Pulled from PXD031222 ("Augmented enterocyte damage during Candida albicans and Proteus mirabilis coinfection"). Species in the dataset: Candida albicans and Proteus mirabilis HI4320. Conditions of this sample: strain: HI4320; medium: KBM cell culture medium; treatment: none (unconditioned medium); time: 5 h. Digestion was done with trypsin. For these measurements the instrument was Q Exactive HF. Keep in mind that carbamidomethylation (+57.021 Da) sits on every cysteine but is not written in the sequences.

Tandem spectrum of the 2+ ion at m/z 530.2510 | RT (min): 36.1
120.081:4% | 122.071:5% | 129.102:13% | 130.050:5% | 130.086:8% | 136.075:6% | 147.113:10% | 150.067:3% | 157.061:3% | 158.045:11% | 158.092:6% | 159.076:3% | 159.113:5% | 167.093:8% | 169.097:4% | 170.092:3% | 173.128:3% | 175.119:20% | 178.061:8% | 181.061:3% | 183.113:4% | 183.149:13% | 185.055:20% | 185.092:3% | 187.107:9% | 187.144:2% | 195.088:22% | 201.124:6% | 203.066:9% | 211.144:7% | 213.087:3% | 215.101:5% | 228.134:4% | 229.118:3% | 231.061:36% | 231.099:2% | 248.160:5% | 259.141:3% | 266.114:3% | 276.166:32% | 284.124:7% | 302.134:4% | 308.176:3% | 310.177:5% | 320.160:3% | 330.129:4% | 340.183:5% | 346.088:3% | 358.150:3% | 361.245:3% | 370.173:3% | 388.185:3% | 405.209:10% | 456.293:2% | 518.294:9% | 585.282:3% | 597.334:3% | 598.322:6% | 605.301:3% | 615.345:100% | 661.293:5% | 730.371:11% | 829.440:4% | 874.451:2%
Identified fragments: y1-NH3 at 158.092 | y1 at 175.119 | PI-CO internal at 183.149 | DP-CO internal at 185.092 | DV-CO internal at 187.107 | a2 at 203.066 | PI internal at 211.144 | DP internal at 213.087 | DV internal at 215.101 | b2 at 231.061 | ET internal at 231.099 | y2-NH3 at 259.141 | y2 at 276.166 | a3 at 302.134 | y5++ at 308.176 | b3 at 330.129 | PIE internal at 340.183 | y3-NH3 at 388.185 | y3 at 405.209 | y4 at 518.294 | y5-H2O at 597.334 | y5-NH3 at 598.322 | y5 at 615.345 | y6 at 730.371 | y7 at 829.440
Shortlist:
1. N[Deamidated]DVDPIETR, 98%
Calculated mass: 1058.4880 Da | Error: -0.5 ppm | Source protein: Pyruvate dehydrogenase E1 component (aceE, B4F0Y8) | Position in protein: 7-15 | Organism: Proteus mirabilis | Precursor neutral mass: 1058.487 Da | Residues the ladder does not order: N1-D2